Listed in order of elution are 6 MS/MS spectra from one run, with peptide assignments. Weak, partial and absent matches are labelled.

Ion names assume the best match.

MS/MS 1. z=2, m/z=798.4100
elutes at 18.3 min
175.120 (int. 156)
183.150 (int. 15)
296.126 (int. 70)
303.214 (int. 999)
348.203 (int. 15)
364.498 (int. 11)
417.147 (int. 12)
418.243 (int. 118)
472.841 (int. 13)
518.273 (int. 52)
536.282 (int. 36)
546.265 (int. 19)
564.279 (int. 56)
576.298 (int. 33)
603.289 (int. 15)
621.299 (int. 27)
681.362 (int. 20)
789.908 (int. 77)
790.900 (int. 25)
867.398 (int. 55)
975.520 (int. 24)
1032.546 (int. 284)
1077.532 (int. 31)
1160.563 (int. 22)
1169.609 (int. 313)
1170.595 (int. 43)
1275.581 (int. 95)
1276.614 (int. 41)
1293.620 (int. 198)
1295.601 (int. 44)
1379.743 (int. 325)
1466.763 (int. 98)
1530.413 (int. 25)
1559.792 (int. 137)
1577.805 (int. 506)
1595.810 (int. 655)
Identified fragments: 175.120: y1 +R | 303.214: y2 +K | 418.243: y3 +N(+0.98) | 975.520: y8 | 1032.546: y9 +G | 1169.609: y10 +H | 1379.743: y12 +PL | 1466.763: y13 +S | 564.279: b5 | 621.299: b6 +G | 1293.620: b12 | 576.298: y10-H2O(2+) | 681.362: y12-H2O(2+) | 296.126: b3-H2O | 546.265: b5-H2O | 603.289: b6-H2O | 1160.563: b11-H2O | 536.282: a5 | 789.908: precursor-NH3(2+) | 1595.810: precursor | 348.203: int. PLH
Rank 1: ESPLHGTQNTIN(+0.98)KR
Probability: 0.99
Precursor mass error: -0.6 ppm

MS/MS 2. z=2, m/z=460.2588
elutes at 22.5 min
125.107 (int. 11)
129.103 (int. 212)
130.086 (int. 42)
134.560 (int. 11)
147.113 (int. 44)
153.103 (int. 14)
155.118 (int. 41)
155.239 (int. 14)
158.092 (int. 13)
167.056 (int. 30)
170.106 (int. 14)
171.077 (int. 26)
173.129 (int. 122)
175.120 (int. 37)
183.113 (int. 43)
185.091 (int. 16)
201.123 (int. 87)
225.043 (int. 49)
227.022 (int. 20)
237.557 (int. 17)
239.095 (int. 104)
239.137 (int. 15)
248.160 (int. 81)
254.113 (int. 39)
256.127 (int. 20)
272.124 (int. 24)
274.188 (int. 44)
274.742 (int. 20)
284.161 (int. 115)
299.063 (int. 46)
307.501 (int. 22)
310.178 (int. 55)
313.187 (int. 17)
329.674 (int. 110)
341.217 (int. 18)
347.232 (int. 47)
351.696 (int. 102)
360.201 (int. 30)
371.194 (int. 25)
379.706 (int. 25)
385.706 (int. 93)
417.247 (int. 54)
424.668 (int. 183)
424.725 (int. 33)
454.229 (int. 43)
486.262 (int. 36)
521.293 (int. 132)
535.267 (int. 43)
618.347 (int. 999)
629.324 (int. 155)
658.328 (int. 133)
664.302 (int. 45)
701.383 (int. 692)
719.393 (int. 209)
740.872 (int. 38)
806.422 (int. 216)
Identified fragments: 147.113: y1 +K | 248.160: y2 +T | 347.232: y3 +V | 521.293: y5 +SS | 618.347: y6 +P | 719.393: y7 +T | 360.201: y7(2+) | 806.422: y8 +S | 201.123: b2 +LS | 486.262: b5 +TPS | 129.103: y1-H2O | 130.086: y1-NH3 | 701.383: y7-H2O | 183.113: b2-H2O | 284.161: b3-H2O | 173.129: a2 | 185.091: int. PS | 254.113: int. PSS-H2O | 272.124: int. PSS | 371.194: int. PSSV
Rank 1: LSTPSSVTK
Probability: 0.99
Precursor mass error: +0.9 ppm

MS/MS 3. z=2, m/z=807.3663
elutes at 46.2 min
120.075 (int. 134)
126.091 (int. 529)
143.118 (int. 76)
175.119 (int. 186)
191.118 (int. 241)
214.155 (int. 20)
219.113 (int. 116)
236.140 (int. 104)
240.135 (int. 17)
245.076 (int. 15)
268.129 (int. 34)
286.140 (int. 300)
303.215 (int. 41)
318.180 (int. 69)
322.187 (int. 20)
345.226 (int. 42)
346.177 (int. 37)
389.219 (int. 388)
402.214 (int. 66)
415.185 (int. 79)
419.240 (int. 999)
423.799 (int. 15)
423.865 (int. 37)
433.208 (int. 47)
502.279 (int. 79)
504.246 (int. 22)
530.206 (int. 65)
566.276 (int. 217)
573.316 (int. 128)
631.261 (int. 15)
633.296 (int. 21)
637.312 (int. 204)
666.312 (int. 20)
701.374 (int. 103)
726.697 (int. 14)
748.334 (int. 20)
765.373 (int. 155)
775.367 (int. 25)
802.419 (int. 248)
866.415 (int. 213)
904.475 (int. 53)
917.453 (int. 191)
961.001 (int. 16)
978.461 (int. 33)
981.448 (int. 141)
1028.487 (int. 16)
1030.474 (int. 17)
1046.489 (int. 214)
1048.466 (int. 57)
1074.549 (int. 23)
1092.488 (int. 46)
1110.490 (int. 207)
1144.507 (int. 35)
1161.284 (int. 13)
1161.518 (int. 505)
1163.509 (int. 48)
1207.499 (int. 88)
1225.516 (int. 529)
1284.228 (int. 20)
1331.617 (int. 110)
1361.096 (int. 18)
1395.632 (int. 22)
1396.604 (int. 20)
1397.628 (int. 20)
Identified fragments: 175.119: y1 +R | 322.187: y2 +F | 419.240: y3 +P | 566.276: y4 +M(+15.99) | 637.312: y5 +A | 765.373: y6 +Q | 866.415: y7 +T | 981.448: y8 +D | 1110.490: y9 +E | 1225.516: y10 +D | 1395.632: y11 +K(+42.01) | 219.113: b2 +AF | 389.219: b3 +K(+42.01) | 504.246: b4 +D | 1048.466: b9 | 402.214: y3-NH3 | 502.279: y4-CH4SO | 573.316: y5-CH4SO | 701.374: y6-CH4SO | 802.419: y7-CH4SO | 917.453: y8-CH4SO | 1046.489: y9-CH4SO | 1092.488: y9-H2O | 1161.518: y10-CH4SO | 1207.499: y10-H2O | 1331.617: y11-CH4SO | 191.118: a2 | 775.367: precursor-CH4SO(2+) | 245.076: int. DE | 286.140: int. K(+42.01)D | 318.180: int. FK(+42.01) | 415.185: int. K(+42.01)DE | 433.208: int. FK(+42.01)D | 530.206: int. K(+42.01)DED | 126.091: imm. K(ac)-NH3 | 143.118: imm. K(ac)
Rank 1: AFK(+42.01)DEDTQAM(+15.99)PFR
Probability: 0.90
Precursor mass error: -0.7 ppm

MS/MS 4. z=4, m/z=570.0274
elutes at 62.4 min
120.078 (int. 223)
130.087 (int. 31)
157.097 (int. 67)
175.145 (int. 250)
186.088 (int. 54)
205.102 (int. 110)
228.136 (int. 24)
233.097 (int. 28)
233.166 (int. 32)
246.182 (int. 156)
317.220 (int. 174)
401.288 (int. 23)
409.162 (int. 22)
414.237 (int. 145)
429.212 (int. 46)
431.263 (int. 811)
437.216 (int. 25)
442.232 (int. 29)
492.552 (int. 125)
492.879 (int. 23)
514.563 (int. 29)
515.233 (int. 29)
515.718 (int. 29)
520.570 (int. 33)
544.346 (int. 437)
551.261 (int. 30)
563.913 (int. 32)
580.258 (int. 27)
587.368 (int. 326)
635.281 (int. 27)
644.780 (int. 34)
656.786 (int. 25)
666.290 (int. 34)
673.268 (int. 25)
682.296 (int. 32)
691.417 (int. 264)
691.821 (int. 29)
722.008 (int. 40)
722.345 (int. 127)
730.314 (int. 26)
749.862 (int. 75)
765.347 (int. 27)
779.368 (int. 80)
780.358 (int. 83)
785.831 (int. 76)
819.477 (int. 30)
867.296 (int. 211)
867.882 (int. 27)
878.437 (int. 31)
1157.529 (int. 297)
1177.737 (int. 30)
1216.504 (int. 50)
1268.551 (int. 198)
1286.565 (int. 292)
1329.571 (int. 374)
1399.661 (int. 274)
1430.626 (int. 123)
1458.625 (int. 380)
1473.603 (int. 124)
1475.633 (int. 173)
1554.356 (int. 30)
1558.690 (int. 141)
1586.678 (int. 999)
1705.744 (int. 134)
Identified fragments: no assignments
Rank 1: unassigned

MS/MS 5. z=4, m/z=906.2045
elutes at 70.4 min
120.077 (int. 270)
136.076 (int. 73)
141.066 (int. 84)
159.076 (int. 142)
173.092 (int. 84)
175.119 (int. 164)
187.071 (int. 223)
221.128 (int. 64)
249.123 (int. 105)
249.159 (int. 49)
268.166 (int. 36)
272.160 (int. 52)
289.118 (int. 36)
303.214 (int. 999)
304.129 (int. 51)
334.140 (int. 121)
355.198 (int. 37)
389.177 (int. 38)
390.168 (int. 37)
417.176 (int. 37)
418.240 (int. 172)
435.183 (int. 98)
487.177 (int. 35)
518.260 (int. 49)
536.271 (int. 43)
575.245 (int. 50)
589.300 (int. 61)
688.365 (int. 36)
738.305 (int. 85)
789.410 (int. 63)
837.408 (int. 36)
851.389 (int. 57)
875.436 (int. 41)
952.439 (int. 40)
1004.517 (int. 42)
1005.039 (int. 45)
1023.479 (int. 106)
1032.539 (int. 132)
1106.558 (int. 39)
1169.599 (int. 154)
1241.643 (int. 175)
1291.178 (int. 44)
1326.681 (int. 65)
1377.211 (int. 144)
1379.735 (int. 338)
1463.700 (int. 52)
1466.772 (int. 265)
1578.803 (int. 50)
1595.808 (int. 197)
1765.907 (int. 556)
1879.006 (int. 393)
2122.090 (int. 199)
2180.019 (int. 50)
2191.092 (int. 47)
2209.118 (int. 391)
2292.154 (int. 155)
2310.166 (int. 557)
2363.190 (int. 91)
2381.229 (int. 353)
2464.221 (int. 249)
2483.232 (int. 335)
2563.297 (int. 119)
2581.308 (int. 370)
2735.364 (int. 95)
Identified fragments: 175.119: y1 +R | 303.214: y2 +K | 1765.907: y15 | 1879.006: y16 +I | 1004.517: y17(2+) +E | 2122.090: y18 +N | 2209.118: y19 +S | 2310.166: y20 +T | 2381.229: y21 +A | 1241.643: y22(2+) +T | 2581.308: y23 +V | 1291.178: y23(2+) | 1326.681: y24(2+) +A | 1377.211: y25(2+) +T | 187.071: b2 +GE | 334.140: b3 +F | 435.183: b4 +T | 789.410: y14-NH3(2+) | 2191.092: y19-H2O | 2292.154: y20-H2O | 2363.190: y21-H2O | 2464.221: y22-H2O | 2563.297: y23-H2O | 2735.364: y25-H2O | 417.176: b4-H2O | 575.245: b6-H2O | 738.305: b7-H2O | 851.389: b8-H2O | 952.439: b9-H2O | 1023.479: b10-H2O | 159.076: a2 | 173.092: int. TA | 221.128: int. FT-CO | 249.123: int. FT | 272.160: int. TAV | 136.076: imm. Y
Rank 1: GEFTGTYITAVTATSNEIK(+43.01)ESPLHGTQNTINKR
Probability: 0.45

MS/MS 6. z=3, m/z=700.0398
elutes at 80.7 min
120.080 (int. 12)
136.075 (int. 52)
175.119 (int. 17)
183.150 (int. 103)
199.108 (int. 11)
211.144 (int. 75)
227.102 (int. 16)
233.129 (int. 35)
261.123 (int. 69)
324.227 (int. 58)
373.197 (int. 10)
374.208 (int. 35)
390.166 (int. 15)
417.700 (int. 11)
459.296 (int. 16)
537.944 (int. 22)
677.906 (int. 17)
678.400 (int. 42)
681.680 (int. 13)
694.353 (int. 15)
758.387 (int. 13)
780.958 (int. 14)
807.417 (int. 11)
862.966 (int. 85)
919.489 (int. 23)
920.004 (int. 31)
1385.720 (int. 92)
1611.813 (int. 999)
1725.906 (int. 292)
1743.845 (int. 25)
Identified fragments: 175.119: y1 +R | 1385.720: y10 | 1611.813: y12 +PE | 862.966: y13(2+) +L | 919.489: y14(2+) +I | 261.123: b2 +YP | 374.208: b3 +I | 233.129: a2 | 694.353: precursor-NH3(3+) | 183.150: int. PI-CO | 199.108: int. PE-CO | 211.144: int. PI | 227.102: int. PE | 324.227: int. PIL | 390.166: int. PEY | 136.075: imm. Y
Rank 1: YPILPEYLQC(+57.02)VK(+14.02)ELYR
Probability: 0.25
Lower-ranked matches: YPILPEYLQC(+57.02)VKE(+14.02)LYR (confidence 0.10)
These differ only in where the modification sits.

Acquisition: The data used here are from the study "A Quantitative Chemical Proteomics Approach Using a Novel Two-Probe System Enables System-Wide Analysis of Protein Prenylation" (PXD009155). The study covers Homo sapiens and Mus musculus. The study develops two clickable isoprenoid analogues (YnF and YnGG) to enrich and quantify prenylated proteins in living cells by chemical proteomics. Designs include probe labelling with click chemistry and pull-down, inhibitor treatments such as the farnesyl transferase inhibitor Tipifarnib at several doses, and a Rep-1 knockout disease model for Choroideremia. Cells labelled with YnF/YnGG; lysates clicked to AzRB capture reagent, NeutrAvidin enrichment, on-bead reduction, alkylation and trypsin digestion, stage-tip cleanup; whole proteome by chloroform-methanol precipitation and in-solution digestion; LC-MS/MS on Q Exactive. Proteolysis was carried out with trypsin. Spectra were acquired on Q Exactive.